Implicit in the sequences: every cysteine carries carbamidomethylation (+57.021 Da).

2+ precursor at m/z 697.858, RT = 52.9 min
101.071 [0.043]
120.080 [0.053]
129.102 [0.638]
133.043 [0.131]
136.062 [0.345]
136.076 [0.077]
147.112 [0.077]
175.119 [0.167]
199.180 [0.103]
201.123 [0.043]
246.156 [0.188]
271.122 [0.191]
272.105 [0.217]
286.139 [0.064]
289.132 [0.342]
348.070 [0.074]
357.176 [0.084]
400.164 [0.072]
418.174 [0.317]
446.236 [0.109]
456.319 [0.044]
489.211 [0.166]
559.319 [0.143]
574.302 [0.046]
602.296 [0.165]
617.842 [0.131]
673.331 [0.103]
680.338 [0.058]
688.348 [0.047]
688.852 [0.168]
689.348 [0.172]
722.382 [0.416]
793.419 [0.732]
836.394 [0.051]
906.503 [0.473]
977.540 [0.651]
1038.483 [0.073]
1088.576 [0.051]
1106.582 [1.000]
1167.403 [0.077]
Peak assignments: a1 133.043; immonium Y 136.076; y1 175.119; y2 246.156; b2-H2O 271.122; b2-NH3 272.105; b2 289.132; b3-H2O 400.164; b3 418.174; y4 446.236; b4 489.211; y5 559.319; a5 574.302; b5 602.296; y11(2+) 617.842; b6 673.331; precursor-H2O(2+) 688.852; precursor-NH3(2+) 689.348; y6 722.382; y7 793.419; b7 836.394; y8 906.503; y9 977.540; y10-H2O 1088.576; y10 1106.582
ID: CKEALAYIAEAR
Probability: 0.99
Other candidates: none
PTMs: only the fixed ones
Share of listed intensity explained: 77%
Bonds covered: 10 of 11
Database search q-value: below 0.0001

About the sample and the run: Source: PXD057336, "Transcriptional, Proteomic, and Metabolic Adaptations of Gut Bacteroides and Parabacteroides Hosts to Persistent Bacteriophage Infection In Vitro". The protein sample was treated with trypsin for digestion. Peptides were fragmented with HCD and the spectra were recorded on Orbitrap Exploris 480.